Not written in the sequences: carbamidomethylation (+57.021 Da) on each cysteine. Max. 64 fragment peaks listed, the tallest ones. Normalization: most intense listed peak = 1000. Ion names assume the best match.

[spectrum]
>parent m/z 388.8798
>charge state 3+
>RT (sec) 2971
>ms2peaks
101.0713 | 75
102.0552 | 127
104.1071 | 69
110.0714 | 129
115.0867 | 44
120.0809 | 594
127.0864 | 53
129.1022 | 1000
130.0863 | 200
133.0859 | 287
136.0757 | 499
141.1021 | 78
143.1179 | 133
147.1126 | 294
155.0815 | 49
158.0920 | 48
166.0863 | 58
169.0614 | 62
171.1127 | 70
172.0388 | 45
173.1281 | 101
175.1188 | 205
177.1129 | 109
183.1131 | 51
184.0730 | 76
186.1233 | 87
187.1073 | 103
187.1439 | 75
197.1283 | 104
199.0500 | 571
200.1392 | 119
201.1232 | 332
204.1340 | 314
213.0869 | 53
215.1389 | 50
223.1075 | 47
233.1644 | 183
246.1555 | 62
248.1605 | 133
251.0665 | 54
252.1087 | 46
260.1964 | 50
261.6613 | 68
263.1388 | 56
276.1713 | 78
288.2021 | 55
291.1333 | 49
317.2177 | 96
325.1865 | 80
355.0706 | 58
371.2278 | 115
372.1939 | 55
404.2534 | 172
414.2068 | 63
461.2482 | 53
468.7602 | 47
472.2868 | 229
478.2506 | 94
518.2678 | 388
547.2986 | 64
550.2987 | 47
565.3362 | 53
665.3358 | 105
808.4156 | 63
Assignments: y1 +K at 147.1126, y2 +G at 204.1340, y3 +L at 317.2177, y4 +S at 404.2534, y8 at 808.4156, y9²⁺ +K at 468.7602, y1-H2O at 129.1022, y1-NH3 at 130.0863, y2-H2O at 186.1233, y2-NH3 at 187.1073, a2 at 201.1232, imm Y at 136.0757
Suggested sequence: DLKPGSYSLGK 99%
Molecular formula: C52H85N13O17 | Theoretical neutral mass: 1163.6186 Da | Precursor mass error: -0.9 ppm | Share of listed intensity explained: 36% | Bond coverage: 6 of 10 | Observed mass: 1163.618 Da | Order not shown by the fragments: D1-L2, P4-Y7

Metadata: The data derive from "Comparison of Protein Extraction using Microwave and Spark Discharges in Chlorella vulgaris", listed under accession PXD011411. The sample was prepared from Chlorella vulgaris. Recorded for this sample: material: whole cells; treatment: spark discharge; extract: pellet; time: directly processed. The proteins underwent trypsin digestion. Data were collected with HCD fragmentation on Q Exactive.